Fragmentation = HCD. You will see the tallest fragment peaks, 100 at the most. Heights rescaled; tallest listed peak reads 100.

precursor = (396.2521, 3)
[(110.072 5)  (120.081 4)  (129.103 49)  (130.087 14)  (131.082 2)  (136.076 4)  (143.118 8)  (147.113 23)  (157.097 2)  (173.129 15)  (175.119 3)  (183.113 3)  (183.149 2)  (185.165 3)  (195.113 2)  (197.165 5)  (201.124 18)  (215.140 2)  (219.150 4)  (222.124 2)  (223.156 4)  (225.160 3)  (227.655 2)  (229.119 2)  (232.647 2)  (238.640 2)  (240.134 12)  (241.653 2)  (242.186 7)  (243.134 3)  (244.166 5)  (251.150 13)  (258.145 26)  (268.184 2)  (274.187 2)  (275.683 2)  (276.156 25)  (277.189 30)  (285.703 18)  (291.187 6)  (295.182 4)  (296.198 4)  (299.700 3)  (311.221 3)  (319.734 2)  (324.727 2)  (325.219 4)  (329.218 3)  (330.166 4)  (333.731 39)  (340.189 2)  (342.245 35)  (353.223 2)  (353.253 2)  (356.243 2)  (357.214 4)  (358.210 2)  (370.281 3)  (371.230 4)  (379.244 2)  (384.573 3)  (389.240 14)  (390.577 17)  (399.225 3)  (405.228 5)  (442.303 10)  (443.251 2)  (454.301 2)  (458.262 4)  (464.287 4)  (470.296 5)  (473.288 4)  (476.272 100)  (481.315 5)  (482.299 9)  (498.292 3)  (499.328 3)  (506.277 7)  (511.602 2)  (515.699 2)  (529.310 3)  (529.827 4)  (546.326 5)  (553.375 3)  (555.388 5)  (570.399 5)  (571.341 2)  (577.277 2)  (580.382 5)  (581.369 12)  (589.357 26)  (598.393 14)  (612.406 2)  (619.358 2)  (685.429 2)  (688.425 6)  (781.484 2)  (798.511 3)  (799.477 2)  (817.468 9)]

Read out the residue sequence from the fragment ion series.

With a charge of 3+, the precursor at m/z 396.2521 amounts to 1185.734 Da as a neutral molecule.

y ladder as read from the C-terminus, with water plus a proton (19.018) as the base:
y1 147.113: +128.095 = K
y2 276.156: +129.043 = E
y3 389.240: +113.084 = L/I
y4 476.272: +87.032 = S
y5 589.357: +113.085 = L/I
y6 688.425: +99.068 = V
y7 817.468: +129.043 = E
Whole peptide (MH+) minus the last y ion: 369.27 = a stretch of undetermined residues

Series: b; read from: N-terminus; start: a proton (1.007):
b2 242.186: +241.179 = a gap consistent with K + L/I
b3 370.281: +128.095 = K
b4 499.328: +129.047 = E
b5 598.393: +99.065 = V
b7 798.511: +200.118 = a gap consistent with L/I + S, or T + V
Last b ion to whole peptide (MH+, less water): 370.22 = a stretch of undetermined residues

So far the sequence reads [241.179 Da]KEVLSLEK, with masses in place of the unread parts. L = Leu or Ile.

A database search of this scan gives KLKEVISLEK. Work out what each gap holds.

241.179 = KL (calculated 241.179)
The whole peptide comes to 1185.733 Da, against 1185.734 measured.

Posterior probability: 99%
Assigned peaks: 476.272 -> y4+ | 129.103 -> y1-H2O+ | 589.357 -> y5+ | 258.145 -> y2-H2O+ | 276.156 -> y2+ | 147.113 -> y1+ | 201.124 -> internal-IS | 390.577 -> precursor-NH3+++ | 173.129 -> internal-IS-CO | 598.393 -> b5+ | 389.240 -> y3+ | 130.087 -> y1-NH3+ | 581.369 -> b5-NH3+ | 482.299 -> b4-NH3+ | 817.468 -> y7+ | 242.186 -> b2+ | 688.425 -> y6+ | 291.187 -> b5-NH3++ | 470.296 -> internal-LKEV | 481.315 -> b4-H2O+ | 580.382 -> b5-H2O+ | 570.399 -> a5+ | 529.827 -> y9++ | 458.262 -> y4-H2O+ | 357.214 -> internal-KEV | 371.230 -> y3-H2O+ | 330.166 -> internal-SLE | 295.182 -> y5++ | 473.288 -> y8++ | 499.328 -> b4+ | 183.113 -> internal-IS-H2O | 299.700 -> b5++ | 798.511 -> b7+ | 370.281 -> b3+ | 225.160 -> b2-NH3+ | 243.134 -> internal-LE | 353.253 -> b3-NH3+ | 356.243 -> b6++ | 238.640 -> y4++ | 215.140 -> internal-LE-CO | 781.484 -> b7-NH3+ | 229.119 -> internal-EV | 241.653 -> b4-NH3++ | 443.251 -> internal-ISLE | 571.341 -> y5-H2O+